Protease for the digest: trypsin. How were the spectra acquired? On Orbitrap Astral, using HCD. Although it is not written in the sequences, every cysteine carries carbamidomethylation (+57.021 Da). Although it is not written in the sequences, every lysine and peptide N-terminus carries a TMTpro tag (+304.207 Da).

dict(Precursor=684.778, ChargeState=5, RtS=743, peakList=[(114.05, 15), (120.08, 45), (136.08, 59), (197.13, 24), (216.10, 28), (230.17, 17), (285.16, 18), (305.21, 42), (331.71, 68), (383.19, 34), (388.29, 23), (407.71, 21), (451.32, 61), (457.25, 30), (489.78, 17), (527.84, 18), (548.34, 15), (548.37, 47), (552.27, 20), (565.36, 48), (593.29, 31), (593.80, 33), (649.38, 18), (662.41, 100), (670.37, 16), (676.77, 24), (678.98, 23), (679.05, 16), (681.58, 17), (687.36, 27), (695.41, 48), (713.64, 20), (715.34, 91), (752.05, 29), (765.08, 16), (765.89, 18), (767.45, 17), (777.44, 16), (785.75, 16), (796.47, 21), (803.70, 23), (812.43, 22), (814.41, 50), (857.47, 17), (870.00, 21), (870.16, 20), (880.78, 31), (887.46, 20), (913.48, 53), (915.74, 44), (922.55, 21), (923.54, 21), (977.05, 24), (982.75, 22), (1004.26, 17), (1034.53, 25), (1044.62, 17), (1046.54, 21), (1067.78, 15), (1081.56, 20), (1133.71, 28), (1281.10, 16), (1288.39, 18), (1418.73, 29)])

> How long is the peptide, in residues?
Residues: 23.

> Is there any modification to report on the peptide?
Modifications to report: none.

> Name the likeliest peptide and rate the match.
{"CSYVVTNGLGINVFKDPVADPNK": "confident"}

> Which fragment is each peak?
120.08 immonium F | 136.08 immonium Y | 285.16 NGL internal | 305.21 cleaved tag | 331.71 y_3++ | 383.19 DPVA internal | 451.32 y_1+ | 548.34 y_2-NH3+ | 552.27 b_2+ | 565.36 y_2+ | 662.41 y_3+ | 687.36 a_3+ | 695.41 FKD internal | 715.34 b_3+ | 777.44 y_4+ | 796.47 y_9++ | 814.41 b_4+ | 870.00 y_10++ | 913.48 b_5+ | 1044.62 y_7+

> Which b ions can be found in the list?
b2, b3, b4 and b5.